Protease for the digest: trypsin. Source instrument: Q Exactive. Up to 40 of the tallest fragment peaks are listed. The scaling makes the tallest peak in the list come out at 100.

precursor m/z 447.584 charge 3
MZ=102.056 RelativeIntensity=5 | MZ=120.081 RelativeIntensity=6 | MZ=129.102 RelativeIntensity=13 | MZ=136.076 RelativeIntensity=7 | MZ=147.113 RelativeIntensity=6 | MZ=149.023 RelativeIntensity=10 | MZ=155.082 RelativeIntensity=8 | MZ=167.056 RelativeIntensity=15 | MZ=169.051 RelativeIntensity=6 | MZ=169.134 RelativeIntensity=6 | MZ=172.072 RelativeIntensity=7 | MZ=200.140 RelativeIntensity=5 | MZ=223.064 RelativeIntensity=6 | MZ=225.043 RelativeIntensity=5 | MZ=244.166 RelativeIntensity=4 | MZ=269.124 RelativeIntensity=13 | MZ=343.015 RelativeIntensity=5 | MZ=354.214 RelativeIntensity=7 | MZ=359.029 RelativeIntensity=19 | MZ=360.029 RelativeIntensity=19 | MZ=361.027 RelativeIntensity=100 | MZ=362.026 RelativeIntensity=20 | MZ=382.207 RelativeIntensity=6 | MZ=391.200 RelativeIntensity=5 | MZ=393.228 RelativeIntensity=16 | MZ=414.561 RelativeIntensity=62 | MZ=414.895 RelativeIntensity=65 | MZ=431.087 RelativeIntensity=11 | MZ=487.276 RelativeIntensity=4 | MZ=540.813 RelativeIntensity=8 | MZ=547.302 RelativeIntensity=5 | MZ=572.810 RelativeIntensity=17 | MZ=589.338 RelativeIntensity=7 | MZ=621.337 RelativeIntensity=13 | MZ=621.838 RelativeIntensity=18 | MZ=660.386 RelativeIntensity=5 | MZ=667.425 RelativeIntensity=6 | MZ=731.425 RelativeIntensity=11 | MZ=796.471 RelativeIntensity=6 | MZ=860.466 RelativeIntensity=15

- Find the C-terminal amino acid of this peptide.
  K, lysine.

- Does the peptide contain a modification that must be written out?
  Yes. Reportable: oxidation on M11.

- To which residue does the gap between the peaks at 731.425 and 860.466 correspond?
  The residue matching the gap of 129.041 is glutamate (E), residue mass 129.043.

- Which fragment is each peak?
  147.113 -> y1 +K; 391.200 -> y3 +PM(ox); 547.302 -> y4 +R; 660.386 -> y5 +I; 731.425 -> y6 +A; 860.466 -> y7 +E; 487.276 -> y8^2 +I; 572.810 -> y10^2 +GN; 382.207 -> y10^3; 621.337 -> y11^2 +P; 414.561 -> y11^3; 129.102 -> y1-H2O; 667.425 -> y6-CH4SO; 796.471 -> y7-CH4SO; 540.813 -> y10-CH4SO^2; 589.338 -> y11-CH4SO^2; 169.134 -> a2; 102.056 -> immonium E; 414.895 -> y11^3 isotope; 621.838 -> y11^2 isotope

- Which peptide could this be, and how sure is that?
  VPGNIEAIRPM(ox)K
Conf.: firm, 99%